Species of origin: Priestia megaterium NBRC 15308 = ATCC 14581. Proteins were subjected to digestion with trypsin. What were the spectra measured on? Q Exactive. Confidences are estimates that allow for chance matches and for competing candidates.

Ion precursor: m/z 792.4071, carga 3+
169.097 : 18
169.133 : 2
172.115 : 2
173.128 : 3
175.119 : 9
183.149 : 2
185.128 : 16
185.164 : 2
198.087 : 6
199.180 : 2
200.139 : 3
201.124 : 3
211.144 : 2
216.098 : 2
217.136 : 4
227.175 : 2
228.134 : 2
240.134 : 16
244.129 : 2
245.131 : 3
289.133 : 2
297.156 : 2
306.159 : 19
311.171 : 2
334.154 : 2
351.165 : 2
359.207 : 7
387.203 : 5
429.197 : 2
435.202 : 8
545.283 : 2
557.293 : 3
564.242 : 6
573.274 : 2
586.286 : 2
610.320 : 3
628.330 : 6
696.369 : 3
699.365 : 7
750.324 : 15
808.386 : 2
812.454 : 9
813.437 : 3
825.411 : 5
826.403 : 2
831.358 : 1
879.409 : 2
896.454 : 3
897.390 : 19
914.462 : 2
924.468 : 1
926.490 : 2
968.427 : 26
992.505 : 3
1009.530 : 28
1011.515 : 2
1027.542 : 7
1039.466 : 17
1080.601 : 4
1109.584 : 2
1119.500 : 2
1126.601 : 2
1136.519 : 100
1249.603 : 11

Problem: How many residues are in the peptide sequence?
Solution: Residues: 21.

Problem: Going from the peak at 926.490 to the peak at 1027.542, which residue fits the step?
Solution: The step is 101.052; threonine (T) has residue mass 101.048 and matches it.

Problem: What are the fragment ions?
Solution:
internal-PA: 169.097
internal-TV-CO: 173.128
y1+: 175.119
internal-IP-CO: 183.149
b2+: 185.128
internal-NT-H2O: 198.087
internal-KA: 200.139
internal-TV: 201.124
internal-IP: 211.144
internal-NT: 216.098
internal-LN: 228.134
internal-PAA: 240.134
internal-DK: 244.129
y2-NH3+: 289.133
y2+: 306.159
internal-FW: 334.154
internal-PAAF: 387.203
b4+: 429.197
y3+: 435.202
b5+: 557.293
y4+: 564.242
b6-H2O+: 610.320
b6+: 628.330
b7+: 699.365
y5+: 750.324
b8+: 812.454
y6+: 897.390
b9+: 926.490
y7+: 968.427
b10-H2O+: 1009.530
b10+: 1027.542
y8+: 1039.466
b11-NH3+: 1109.584
y9-NH3+: 1119.500
b11+: 1126.601
y9+: 1136.519
y10+: 1249.603

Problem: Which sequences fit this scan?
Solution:
1. IAEDKAALNTVIPAAFWEEMR: confident

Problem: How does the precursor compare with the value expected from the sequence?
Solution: Since the calculated m/z is 792.4070, the error works out to +0.1 ppm.

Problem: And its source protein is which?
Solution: Aldo/keto reductase family protein (BG04_758, A0A0B6A960), residues 300 to 320.